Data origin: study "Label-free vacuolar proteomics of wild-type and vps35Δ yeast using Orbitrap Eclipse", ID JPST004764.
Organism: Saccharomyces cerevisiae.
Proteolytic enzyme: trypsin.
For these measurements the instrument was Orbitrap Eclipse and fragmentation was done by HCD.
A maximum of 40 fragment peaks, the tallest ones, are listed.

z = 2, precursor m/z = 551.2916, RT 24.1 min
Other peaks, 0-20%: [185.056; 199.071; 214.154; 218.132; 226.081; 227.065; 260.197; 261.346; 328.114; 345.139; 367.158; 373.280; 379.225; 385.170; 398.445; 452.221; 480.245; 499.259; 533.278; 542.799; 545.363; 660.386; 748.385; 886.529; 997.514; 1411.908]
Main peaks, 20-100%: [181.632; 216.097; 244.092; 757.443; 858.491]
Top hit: NETPDATILK (very strong)
Modified residues: none
Elemental formula: C47H80N12O18
Error: -2.5 ppm
Intensity explained: 69%
Bonds covered: 6 of 9
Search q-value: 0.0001
Protein match: Phosphatidylinositol transfer protein CSR1 (CSR1, Q06705)
Location: 105-114
Neutral mass: 1100.569 Da
Order not fixed by the main ion series: N1-E2, A6-T7, L9-K10
Fragment annotation: y2 (260.197); y3 (373.280); y5 (545.363); y6 (660.386); y7 (757.443); y7^2 (379.225); y8 (858.491); b2 (244.092); b3 (345.139); b2-H2O (226.081); b2-NH3 (227.065); b3-NH3 (328.114); a2 (216.097); int TPDA (385.170)